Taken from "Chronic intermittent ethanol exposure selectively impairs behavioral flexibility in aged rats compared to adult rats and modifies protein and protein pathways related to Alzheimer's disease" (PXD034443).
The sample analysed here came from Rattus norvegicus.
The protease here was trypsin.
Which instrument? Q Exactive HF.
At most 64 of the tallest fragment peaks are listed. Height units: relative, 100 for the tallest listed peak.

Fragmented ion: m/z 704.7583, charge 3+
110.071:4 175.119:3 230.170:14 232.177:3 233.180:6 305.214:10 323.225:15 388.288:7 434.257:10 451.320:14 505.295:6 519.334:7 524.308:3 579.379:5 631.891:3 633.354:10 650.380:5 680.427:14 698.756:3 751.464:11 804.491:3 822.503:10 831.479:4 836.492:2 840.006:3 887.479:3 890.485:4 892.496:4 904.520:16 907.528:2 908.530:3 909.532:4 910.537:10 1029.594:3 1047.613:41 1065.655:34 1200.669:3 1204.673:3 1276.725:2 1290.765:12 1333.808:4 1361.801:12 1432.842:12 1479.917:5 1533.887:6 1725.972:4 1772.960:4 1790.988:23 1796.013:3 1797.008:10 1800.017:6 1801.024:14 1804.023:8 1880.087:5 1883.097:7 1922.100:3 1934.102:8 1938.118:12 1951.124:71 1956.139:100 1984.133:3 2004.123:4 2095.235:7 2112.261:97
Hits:
* [+304.2071]-EAQK[+304.2071]PQAATQK[+304.2071]: confident, 99%
Modifications: a TMTpro tag on the N-terminus, a TMTpro tag on K4 and a TMTpro tag on K11
Monoisotopic mass: 2111.2520 Da
Error: +0.5 ppm
Matched intensity: 44%
Cleavages seen: 9 of 10
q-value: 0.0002
Observed mass: 2111.253 Da
Annotation:
110.071 4 ?
175.119 3 ?
230.170 14 ?
232.177 3 ?
233.180 6 ?
305.214 10 tag ion
323.225 15 ?
388.288 7 ?
434.257 10 b1
451.320 14 y1
505.295 6 b2
519.334 7 ?
524.308 3 y7^2
579.379 5 y2
631.891 3 ?
633.354 10 b3
650.380 5 ?
680.427 14 y3
698.756 3 precursor-H2O^3
751.464 11 y4
804.491 3 y9^2
822.503 10 y5
831.479 4 b10^2
836.492 2 ?
840.006 3 y10^2
887.479 3 ?
890.485 4 ?
892.496 4 ?
904.520 16 ?
907.528 2 ?
908.530 3 ?
909.532 4 ?
910.537 10 ?
1029.594 3 y7-H2O
1047.613 41 y7
1065.655 34 b4
1200.669 3 ?
1204.673 3 ?
1276.725 2 ?
1290.765 12 b6
1333.808 4 a7
1361.801 12 b7
1432.842 12 b8
1479.917 5 y8
1533.887 6 b9
1725.972 4 ?
1772.960 4 ?
1790.988 23 ?
1796.013 3 ?
1797.008 10 ?
1800.017 6 ?
1801.024 14 ?
1804.023 8 ?
1880.087 5 ?
1883.097 7 ?
1922.100 3 ?
1934.102 8 ?
1938.118 12 ?
1951.124 71 ?
1956.139 100 ?
1984.133 3 ?
2004.123 4 ?
2095.235 7 ?
2112.261 97 precursor